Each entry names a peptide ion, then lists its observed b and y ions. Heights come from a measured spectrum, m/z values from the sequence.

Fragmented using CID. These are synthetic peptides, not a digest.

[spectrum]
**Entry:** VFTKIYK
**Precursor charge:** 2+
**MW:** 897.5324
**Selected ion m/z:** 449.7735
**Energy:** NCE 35
m/z             norm. int. (%)  label
===============================================
147.113         3               y1
247.144         18              b2
310.176         4               y2
326.705         2               y5^2+
348.192         3               b3
400.239         31              y6^2+
423.260         7               y3
476.287         1               b4
551.355         6               y4
589.371         4               b5
652.403         100             y5
752.434         10              b6
799.471         19              y6

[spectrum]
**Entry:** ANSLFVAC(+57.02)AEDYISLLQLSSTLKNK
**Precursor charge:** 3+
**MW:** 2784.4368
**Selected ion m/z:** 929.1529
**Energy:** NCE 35
m/z             norm. int. (%)  label
===============================================
386.203         1               b4
533.272         2               b5
632.340         3               b6
666.398         2               y12^2+
703.377         2               b7
777.446         2               y7
804.472         1               y14^2+
861.985         10              y15^2+
863.408         2               b8
962.025         16              y17^2+
1018.589        1               y9
1042.041        47              y18^2+
1077.559        100             y19^2+
1127.093        70              y20^2+
1200.628        68              y21^2+
1257.170        9               y22^2+
1300.686        7               y23^2+
1331.789        2               y12

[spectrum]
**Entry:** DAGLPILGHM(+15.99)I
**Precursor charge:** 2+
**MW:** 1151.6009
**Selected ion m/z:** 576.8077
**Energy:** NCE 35
m/z             norm. int. (%)  label
===============================================
187.071         4               b2
244.093         21              b3
357.177         23              b4
398.723         12              y7^2+
416.196         2               y3
454.230         2               b5
455.265         2               y8^2+
473.218         9               y4
483.776         5               y9^2+
511.260         3               b10^2+
519.294         4               y10^2+
567.314         9               b6
586.302         5               y5
680.398         25              b7
699.386         2               y6
737.419         2               b8
796.439         100             y7
966.544         2               y9

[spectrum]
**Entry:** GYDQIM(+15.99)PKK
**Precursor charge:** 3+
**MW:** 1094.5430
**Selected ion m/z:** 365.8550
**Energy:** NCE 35
m/z             norm. int. (%)  label
===============================================
221.092         45              b2
260.152         7               y4^2+
316.694         14              y5^2+
336.119         9               b3
372.261         25              y3
380.723         30              y6^2+
438.236         100             y7^2+
519.296         5               y4
632.380         2               y5

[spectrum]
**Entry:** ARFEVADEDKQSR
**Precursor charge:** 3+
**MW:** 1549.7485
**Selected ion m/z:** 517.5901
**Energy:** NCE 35
m/z             norm. int. (%)  label
===============================================
175.119         6               y1
228.146         4               b2
259.656         36              y4^2+
262.151         27              y2
317.169         38              y5^2+
337.685         5               b6^2+
375.214         2               b3
381.691         35              y6^2+
390.210         83              y3
395.198         3               b7^2+
439.204         19              y7^2+
459.719         2               b8^2+
474.723         19              y8^2+
504.257         38              b4
524.257         11              y9^2+
581.280         2               b10^2+
588.778         3               y10^2+
603.325         47              b5
633.331         37              y5
645.310         7               b11^2+
662.312         24              y11^2+
674.362         37              b6
688.826         5               b12^2+
762.374         14              y6
789.389         100             b7
877.401         17              y7
918.432         33              b8
948.438         5               y8
1033.458        32              b9
1161.553        2               b10

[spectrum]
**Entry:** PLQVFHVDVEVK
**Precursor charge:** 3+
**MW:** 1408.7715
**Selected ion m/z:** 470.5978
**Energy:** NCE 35
m/z             norm. int. (%)  label
===============================================
147.113         6               y1
211.144         22              b2
237.650         4               y4^2+
246.181         52              y2
295.163         4               y5^2+
339.203         25              b3
344.697         4               y6^2+
361.703         23              b6^2+
375.224         6               y3
411.237         15              b7^2+
413.227         32              y7^2+
438.271         20              b4
474.292         3               y4
486.761         11              y8^2+
518.285         9               b9^2+
536.295         21              y9^2+
582.806         98              b10^2+
585.340         15              b5
589.319         30              y5
600.325         100             y10^2+
632.340         13              b11^2+
656.867         48              y11^2+
688.388         25              y6
722.398         10              b6
821.467         2               b7
825.446         6               y7
936.494         4               b8
972.515         4               y8
1035.562        4               b9
1071.583        2               y9
1164.605        3               b10

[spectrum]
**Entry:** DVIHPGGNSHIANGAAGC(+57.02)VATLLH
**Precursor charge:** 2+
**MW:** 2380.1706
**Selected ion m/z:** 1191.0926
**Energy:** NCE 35
m/z             norm. int. (%)  label
===============================================
382.245         2               y3
465.246         19              b4
483.293         6               y4
554.330         7               y5
619.320         2               b6
653.398         4               y6
656.823         2               b13^2+
676.341         3               b7
684.359         1               y14^2+
685.334         1               b14^2+
720.853         4               b15^2+
756.371         6               b16^2+
784.882         5               b17^2+
790.384         8               b8
796.404         2               y16^2+
813.429         3               y7
853.426         2               y17^2+
864.897         11              b18^2+
870.450         15              y8
877.416         7               b9
881.936         3               y18^2+
910.447         9               y19^2+
914.431         23              b19^2+
941.487         30              y9
949.950         59              b20^2+
958.973         73              y20^2+
1000.474        33              b21^2+
1012.524        8               y10
1014.475        17              b10
1027.503        31              y21^2+
1057.016        86              b22^2+
1069.546        22              y11
1084.045        12              y22^2+
1113.558        100             b23^2+
1127.559        46              b11
1133.579        43              y23^2+
1198.596        11              b12
1254.626        32              y13
1312.639        22              b13
1367.710        14              y14
1369.661        7               b14
1440.698        21              b15
1504.769        8               y15
1511.735        22              b16
1568.756        8               b17
1591.801        6               y16
1705.844        2               y17
1728.787        5               b18
1762.865        9               y18
1819.887        4               y19
1827.855        10              b19
1898.893        18              b20
1916.940        49              y20
1999.940        3               b21

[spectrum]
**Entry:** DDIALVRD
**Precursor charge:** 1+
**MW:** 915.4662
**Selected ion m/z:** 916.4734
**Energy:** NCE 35
m/z             norm. int. (%)  label
===============================================
344.145         2               b3
415.182         3               b4
528.266         3               b5
573.336         2               y5
627.335         2               b6
686.420         100             y6
783.436         24              b7
801.446         51              y7

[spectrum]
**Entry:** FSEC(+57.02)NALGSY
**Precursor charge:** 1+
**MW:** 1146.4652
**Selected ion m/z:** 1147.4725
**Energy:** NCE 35
m/z             norm. int. (%)  label
===============================================
364.150         1               b3
439.219         2               y4
510.256         3               y5
524.181         5               b4
624.299         9               y6
638.224         11              b5
709.261         46              b6
784.329         18              y7
822.345         100             b7
879.367         37              b8
913.372         30              y8
966.399         89              b9
1000.404        1               y9

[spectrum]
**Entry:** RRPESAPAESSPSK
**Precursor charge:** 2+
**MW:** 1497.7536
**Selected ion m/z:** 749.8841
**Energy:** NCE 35
m/z             norm. int. (%)  label
===============================================
313.210         29              b2
331.198         24              y3
353.174         2               y7^2+
418.230         10              y4
497.757         51              b9^2+
505.262         85              y5
539.305         34              b4
584.789         37              b11^2+
633.315         20              b12^2+
634.304         10              y6
671.833         32              y13^2+
676.831         100             b13^2+
697.374         7               b6
705.341         5               y7
802.394         56              y8
873.431         12              y9
960.463         49              y10
994.506         71              b9
1081.538        10              b10
1168.571        15              b11
1186.559        39              y12
1342.660        10              y13
1352.655        5               b13

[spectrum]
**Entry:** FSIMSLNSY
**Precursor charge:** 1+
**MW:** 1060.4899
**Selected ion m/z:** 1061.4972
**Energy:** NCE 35
m/z             norm. int. (%)  label
===============================================
348.192         4               b3
383.156         16              y3
479.232         13              b4
496.240         39              y4
566.264         19              b5
583.272         21              y5
679.348         32              b6
714.313         74              y6
793.391         34              b7
827.397         23              y7
880.423         100             b8